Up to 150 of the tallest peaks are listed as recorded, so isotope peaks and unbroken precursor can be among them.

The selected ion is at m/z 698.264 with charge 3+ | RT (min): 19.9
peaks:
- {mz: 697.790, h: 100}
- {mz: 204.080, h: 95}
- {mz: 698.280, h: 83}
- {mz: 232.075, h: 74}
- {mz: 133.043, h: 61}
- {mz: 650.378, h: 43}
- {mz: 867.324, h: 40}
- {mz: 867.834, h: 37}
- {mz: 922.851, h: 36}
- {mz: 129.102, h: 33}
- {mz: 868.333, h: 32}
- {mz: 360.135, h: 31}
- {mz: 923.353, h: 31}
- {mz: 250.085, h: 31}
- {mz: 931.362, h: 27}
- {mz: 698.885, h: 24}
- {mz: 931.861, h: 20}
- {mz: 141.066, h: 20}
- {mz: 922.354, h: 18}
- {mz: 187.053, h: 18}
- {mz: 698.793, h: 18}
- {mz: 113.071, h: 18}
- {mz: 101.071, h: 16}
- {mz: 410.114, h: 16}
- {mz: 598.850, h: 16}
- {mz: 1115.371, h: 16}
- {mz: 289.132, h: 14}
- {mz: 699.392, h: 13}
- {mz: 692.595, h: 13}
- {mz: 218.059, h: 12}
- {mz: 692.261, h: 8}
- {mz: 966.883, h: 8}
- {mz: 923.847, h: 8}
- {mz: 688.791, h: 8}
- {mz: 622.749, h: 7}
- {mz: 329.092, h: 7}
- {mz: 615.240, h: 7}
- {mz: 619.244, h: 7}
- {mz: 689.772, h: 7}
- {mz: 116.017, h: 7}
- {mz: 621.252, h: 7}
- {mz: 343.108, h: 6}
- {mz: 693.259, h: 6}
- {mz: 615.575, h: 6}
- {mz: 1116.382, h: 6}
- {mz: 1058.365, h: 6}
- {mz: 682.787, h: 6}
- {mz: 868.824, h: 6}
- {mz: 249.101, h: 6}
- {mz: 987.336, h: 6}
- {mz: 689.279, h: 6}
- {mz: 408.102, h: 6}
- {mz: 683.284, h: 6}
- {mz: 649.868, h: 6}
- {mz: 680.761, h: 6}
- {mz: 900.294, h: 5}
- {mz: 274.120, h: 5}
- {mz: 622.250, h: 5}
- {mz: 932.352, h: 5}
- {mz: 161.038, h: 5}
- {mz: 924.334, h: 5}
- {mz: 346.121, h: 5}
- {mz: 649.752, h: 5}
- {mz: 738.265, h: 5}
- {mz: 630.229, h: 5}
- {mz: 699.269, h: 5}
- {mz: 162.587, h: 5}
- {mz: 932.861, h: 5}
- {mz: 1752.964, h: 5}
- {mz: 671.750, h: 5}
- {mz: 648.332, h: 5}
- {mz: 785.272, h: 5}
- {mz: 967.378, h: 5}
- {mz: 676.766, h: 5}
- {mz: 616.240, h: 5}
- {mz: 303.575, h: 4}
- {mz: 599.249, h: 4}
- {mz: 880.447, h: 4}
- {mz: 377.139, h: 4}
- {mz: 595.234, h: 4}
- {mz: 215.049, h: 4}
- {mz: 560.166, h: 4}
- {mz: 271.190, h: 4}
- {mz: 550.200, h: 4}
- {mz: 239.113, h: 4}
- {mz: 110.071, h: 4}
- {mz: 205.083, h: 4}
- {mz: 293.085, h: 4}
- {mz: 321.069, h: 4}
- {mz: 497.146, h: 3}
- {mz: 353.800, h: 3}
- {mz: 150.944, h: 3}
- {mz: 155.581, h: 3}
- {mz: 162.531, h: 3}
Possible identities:
1. C(+57.02)AQGC(+57.02)IC(+57.02)KGASDKC(+57.02)SC(+57.02)C(+57.02)A: 99%
Modified residues: carbamidomethylation on C1, carbamidomethylation on C5, carbamidomethylation on C7, carbamidomethylation on C14, carbamidomethylation on C16 and carbamidomethylation on C17; Chemical formula: C76H129N27O30S6; Explained intensity: 48%; From protein: Metallothionein-2 (MT2A, P02795); Location: 44-61; Observed mass: 2091.770 Da; Stretches of unproven order: G4-K8, K13-C14, C17-A18
Fragment assignments: 204.080 -> a2, 232.075 -> b2, 133.043 -> a1, 867.324 -> y15^2, 922.851 -> y16-17^2, 360.135 -> b3, 923.353 -> y16-17^2+i, 250.085 -> y2, 931.362 -> y16^2, 931.861 -> y16^2+i, 922.354 -> b16^2, 101.071 -> imm(Q), 410.114 -> y3, 1115.371 -> y10, 289.132 -> internal C(+57.02)K, 692.595 -> precursor-17^3, 218.059 -> internal GC(+57.02), 692.261 -> precursor-18^3, 966.883 -> y17^2, 923.847 -> y16-17^2+2i, 343.108 -> b3-17, 1116.382 -> y10+i, 1058.365 -> y9, 987.336 -> y8, 408.102 -> internal C(+57.02)SC(+57.02), 900.294 -> y7, 274.120 -> internal C(+57.02)I, 785.272 -> y6, 967.378 -> y17^2+i, 560.166 -> b5-17, 205.083 -> a2+i, 321.069 -> internal C(+57.02)C(+57.02), 497.146 -> y4

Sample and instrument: Source organism: Homo sapiens. The technique used to fragment the peptides was HCD.